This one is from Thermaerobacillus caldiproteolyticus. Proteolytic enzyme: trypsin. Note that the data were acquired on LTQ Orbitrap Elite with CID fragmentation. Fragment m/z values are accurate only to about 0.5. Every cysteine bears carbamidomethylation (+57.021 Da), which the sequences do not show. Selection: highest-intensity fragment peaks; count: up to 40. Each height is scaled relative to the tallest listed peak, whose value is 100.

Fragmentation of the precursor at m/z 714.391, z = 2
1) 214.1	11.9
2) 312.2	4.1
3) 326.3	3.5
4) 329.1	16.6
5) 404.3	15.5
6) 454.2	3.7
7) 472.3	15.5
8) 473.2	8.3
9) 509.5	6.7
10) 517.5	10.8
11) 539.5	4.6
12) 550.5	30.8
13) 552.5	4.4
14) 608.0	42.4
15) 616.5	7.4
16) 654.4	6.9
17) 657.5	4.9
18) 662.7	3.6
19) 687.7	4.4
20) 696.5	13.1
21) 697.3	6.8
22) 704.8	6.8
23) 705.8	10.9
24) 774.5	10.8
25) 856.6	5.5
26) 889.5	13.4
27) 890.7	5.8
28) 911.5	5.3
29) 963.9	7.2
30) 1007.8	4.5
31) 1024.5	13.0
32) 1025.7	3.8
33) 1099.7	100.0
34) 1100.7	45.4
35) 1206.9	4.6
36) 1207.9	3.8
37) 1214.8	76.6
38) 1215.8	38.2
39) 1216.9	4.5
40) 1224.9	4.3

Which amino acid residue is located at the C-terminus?
It is lysine (K).

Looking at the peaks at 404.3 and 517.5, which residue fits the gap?
The two peaks differ by 113.2; this matches leucine or isoleucine (L/I), residue mass 113.1.

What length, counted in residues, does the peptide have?
A total of 14 residues.

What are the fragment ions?
404.3 (y4), 517.5 (y5), 616.5 (y6), 774.5 (y8), 889.5 (y9), 1099.7 (y11), 550.5 (y11++), 1214.8 (y12), 608.0 (y12++), 657.5 (y13++), 214.1 (b2), 329.1 (b3), 539.5 (b5), 654.4 (b6), 911.5 (b9), 1024.5 (b10), 312.2 (b3-NH3), 705.8 (p-H2O++), 890.7 (y9 iso1), 1025.7 (b10 iso1), 1100.7 (y11 iso1), 1215.8 (y12 iso1)

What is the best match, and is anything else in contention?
{"NVDPLDSAVITVGK": 0.99}

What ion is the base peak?
That peak, m/z 1099.7, is y11: the last 11 residues (PLDSAVITVGK), charge 1+.

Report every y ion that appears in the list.
y4, y5, y6, y8, y9, y11, y12 and y13.

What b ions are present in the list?
b2, b3, b5, b6, b9 and b10.

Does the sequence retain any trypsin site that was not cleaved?
The peptide contains none.